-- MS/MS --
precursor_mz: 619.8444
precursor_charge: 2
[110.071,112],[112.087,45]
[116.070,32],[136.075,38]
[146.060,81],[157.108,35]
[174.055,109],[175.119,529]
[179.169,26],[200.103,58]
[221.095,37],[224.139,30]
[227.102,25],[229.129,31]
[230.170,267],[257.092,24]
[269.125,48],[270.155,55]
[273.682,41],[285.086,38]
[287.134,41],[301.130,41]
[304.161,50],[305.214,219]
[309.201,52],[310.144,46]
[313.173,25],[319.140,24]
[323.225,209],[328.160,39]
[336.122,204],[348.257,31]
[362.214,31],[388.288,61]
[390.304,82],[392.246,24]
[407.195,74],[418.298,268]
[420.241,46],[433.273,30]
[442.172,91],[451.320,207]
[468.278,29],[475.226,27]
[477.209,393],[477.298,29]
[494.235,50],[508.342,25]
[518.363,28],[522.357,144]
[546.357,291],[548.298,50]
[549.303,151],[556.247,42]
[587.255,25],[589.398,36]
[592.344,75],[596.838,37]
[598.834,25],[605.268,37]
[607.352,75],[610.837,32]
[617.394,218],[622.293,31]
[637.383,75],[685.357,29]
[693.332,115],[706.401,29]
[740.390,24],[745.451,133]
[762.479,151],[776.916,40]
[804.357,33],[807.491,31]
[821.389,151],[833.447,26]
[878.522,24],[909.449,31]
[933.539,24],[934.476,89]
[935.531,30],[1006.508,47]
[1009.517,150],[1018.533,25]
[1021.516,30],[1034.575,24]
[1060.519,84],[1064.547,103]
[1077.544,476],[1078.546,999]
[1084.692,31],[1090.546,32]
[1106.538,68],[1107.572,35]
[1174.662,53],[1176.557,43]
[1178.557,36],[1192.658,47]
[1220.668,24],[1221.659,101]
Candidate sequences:
- (tmtpro)-LQAQW(kyn)ER 90%
Modifications: a TMTpro tag on the N-terminus and oxidation to kynurenine on W5
Calculated mass: 1237.6740 Da
Mass error: +0.2 ppm
Intensity explained: 33%
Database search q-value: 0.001
Neutral mass: 1237.674 Da
What each peak is: {"y1": 175.119, "y3-NH3": 477.209, "b2": 546.357, "b1": 418.298, "tag ion": 305.214, "b3": 617.394, "y6": 821.389, "b4": 745.451, "y5": 693.332, "a1": 390.304, "y3": 494.235, "y2": 304.161, "immonium R-NH3": 112.087, "y2-NH3": 287.134, "int. QAQ": 328.160, "y4-NH3": 605.268, "a3": 589.398, "y1-H2O": 157.108, "y6-NH3": 804.357, "prec-H2O^2": 610.837, "y4": 622.293, "b5": 935.531, "a2": 518.363}

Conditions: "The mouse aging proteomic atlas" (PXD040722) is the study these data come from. Sampled organism(s): Mus musculus. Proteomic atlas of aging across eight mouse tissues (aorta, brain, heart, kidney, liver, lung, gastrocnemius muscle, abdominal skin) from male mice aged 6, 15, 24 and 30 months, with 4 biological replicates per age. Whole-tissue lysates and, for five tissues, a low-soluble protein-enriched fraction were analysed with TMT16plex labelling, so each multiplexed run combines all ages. Experimental condition: strain: C57BL/6J; genotype: wild type; mixed in run: ages 6, 15, 24 and 30 months. The sample was digested using trypsin. Analysis was carried out on Orbitrap Fusion Lumos.